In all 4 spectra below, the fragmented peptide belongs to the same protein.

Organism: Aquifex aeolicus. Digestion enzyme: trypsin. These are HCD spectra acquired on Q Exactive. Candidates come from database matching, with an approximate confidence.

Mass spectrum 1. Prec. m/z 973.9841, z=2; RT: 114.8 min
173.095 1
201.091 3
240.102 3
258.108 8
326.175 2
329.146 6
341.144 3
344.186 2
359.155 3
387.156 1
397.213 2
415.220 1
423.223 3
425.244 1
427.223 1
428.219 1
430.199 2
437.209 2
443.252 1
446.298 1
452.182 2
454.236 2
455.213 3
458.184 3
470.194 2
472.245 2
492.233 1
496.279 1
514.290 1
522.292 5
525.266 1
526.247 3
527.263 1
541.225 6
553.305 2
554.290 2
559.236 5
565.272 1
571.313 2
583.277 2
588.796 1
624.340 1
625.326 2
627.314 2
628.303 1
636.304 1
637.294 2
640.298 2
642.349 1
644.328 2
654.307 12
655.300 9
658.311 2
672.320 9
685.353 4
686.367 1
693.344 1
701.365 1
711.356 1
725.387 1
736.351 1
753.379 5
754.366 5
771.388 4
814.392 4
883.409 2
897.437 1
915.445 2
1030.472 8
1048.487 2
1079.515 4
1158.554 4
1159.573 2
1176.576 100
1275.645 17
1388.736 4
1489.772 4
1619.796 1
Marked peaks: 492.233 y4, 655.300 y5, 754.366 y6, 883.409 y7, 1079.515 y9, 1176.576 y10, 588.796 y10^2, 1275.645 y11, 1388.736 y12, 1489.772 y13, 201.091 b2, 329.146 b3, 458.184 b4, 559.236 b5, 672.320 b6, 771.388 b7, 637.294 y5-18, 736.351 y6-18, 1158.554 y10-18, 1159.573 y10-17, 686.367 y12-17^2, 541.225 b5-18, 654.307 b6-18, 753.379 b7-18, 173.095 a2, 644.328 a6, 258.108 internal EQ, 341.144 internal QET-18, 359.155 internal QET, 423.223 internal PPVE, 443.252 internal ETLV, 522.292 internal PPVEV, 685.353 internal PPVEVY
Top hit: AEQETLVPPVEVYETDK (near certain)

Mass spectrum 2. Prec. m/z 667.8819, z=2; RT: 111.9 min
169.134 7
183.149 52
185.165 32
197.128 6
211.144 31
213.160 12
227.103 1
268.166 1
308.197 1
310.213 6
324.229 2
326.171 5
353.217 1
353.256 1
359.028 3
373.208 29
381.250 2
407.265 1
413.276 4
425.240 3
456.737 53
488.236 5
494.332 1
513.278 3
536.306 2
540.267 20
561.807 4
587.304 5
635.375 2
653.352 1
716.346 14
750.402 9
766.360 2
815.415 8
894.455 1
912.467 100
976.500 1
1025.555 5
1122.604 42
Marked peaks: 373.208 y3, 488.236 y4, 587.304 y5, 716.346 y6, 815.415 y7, 912.467 y8, 456.737 y8^2, 1025.555 y9, 513.278 y9^2, 1122.604 y10, 561.807 y10^2, 213.160 b2, 310.213 b3, 894.455 y8-18, 185.165 a2, 169.134 internal PV-28, 183.149 internal IP-28, 197.128 internal PV, 211.144 internal IP, 227.103 internal PE, 308.197 internal PLP, 324.229 internal IPL, 326.171 internal PVE, 407.265 internal PLPV, 425.240 internal PVEV, 536.306 internal PLPVE, 540.267 internal PVEVD, 635.375 internal PLPVEV
Top hit: VIPLPVEVDPEK (near certain)

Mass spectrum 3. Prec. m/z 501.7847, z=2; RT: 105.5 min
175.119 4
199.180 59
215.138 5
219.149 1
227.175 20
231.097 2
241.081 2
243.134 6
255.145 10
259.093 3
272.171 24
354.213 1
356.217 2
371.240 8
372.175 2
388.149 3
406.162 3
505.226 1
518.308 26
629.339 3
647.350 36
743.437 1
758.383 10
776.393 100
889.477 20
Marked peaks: 175.119 y1, 272.171 y2, 371.240 y3, 518.308 y4, 647.350 y5, 776.393 y6, 889.477 y7, 227.175 b2, 356.217 b3, 255.145 y2-17, 354.213 y3-17, 629.339 y5-18, 758.383 y6-18, 199.180 a2, 215.138 internal LE-28, 231.097 internal EE-28, 241.081 internal EE-18, 243.134 internal LE, 259.093 internal EE, 372.175 internal LEE, 388.149 internal EEF-18, 406.162 internal EEF, 505.226 internal EEFV
Top hit: LLEEFVPR (near certain)

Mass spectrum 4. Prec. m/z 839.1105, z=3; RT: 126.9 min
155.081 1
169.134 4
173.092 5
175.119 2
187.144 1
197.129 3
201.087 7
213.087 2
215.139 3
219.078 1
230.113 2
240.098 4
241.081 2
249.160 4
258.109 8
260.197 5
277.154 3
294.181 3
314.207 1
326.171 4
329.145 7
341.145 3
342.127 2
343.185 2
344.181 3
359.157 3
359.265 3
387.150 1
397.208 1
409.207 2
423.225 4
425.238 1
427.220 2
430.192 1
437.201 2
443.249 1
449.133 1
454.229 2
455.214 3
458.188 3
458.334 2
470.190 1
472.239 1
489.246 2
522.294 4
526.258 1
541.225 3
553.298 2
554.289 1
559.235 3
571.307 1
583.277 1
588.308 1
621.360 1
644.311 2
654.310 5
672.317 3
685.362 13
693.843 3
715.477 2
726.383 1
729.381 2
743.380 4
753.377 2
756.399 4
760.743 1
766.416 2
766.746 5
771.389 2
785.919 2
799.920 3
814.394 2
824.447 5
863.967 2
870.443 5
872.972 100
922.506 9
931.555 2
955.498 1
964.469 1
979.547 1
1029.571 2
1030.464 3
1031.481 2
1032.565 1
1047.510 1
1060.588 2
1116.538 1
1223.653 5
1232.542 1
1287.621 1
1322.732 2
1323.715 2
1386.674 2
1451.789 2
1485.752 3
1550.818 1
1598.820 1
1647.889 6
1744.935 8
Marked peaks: 260.197 y2, 359.265 y3, 458.334 y4, 715.477 y6, 1060.588 y9, 1223.653 y10, 1322.732 y11, 726.383 y12^2, 1550.818 y13, 1647.889 y14, 824.447 y14^2, 1744.935 y15, 872.972 y15^2, 922.506 y16^2, 1029.571 y18^2, 201.087 b2, 329.145 b3, 458.188 b4, 559.235 b5, 672.317 b6, 771.389 b7, 863.967 y15-18^2, 541.225 b5-18, 654.310 b6-18, 753.377 b7-18, 173.092 a2, 430.192 a4, 169.134 internal VP-28, 187.144 internal TL-28, 197.129 internal VP, 215.139 internal TL, 230.113 internal EQ-28, 240.098 internal EQ-18, 258.109 internal EQ, 294.181 internal VPP, 314.207 internal TLV, 326.171 internal PVE, 341.145 internal QET-18, 344.181 internal ETL, 359.157 internal QET, 387.150 internal EQE, 423.225 internal PPVE, 425.238 internal PVEV, 443.249 internal ETLV, 472.239 internal QETL, 522.294 internal PPVEV
Top hit: AEQETLVPPVEVYETDKEVVIK (near certain)

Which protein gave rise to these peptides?
Small heat shock protein (Class I) (hspC, O67316).

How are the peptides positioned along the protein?
LLEEFVPR (25-32), AEQETLVPPVEVYETDK (34-50), AEQETLVPPVEVYETDKEVVIK (34-55), VIPLPVEVDPEK (105-116).

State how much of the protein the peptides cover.
42 out of 144 residues (29%).